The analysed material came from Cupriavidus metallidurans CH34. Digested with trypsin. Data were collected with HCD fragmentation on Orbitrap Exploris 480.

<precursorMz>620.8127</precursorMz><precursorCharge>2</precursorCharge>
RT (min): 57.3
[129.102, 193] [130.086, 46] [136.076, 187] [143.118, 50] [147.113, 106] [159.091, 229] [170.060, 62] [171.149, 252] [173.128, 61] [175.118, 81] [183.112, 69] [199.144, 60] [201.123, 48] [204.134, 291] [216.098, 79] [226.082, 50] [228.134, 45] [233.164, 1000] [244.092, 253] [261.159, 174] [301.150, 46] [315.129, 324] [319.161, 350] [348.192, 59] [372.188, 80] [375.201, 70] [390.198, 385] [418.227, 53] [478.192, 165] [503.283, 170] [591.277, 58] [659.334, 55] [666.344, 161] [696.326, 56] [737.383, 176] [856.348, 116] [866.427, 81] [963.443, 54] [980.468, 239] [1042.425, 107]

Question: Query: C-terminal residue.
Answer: Lysine (K).

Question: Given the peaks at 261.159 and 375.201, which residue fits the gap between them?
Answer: The gap amounts to 114.042; the matching residue is asparagine (N) at residue mass 114.043.

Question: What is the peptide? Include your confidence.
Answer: FINEAYIAN(+0.98)GK (prob. 0.99)

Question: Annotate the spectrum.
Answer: y1-H2O at 129.102; y1-NH3 at 130.086; imm(Y) at 136.076; y1 at 147.113; y2 at 204.134; int. NE-CO at 216.098; int. NE-H2O at 226.082; int. IN at 228.134; a2 at 233.164; int. NE at 244.092; b2 at 261.159; y3-H2O at 301.150; int. NEA at 315.129; y3 at 319.161; int. AYI at 348.192; y4-H2O at 372.188; b3 at 375.201; y4 at 390.198; int. NEAY at 478.192; y5 at 503.283; y6 at 666.344; y7 at 737.383; y8 at 866.427; y9-NH3 at 963.443; y9 at 980.468

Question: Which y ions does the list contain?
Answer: y1, y2, y3, y4, y5, y6, y7, y8 and y9.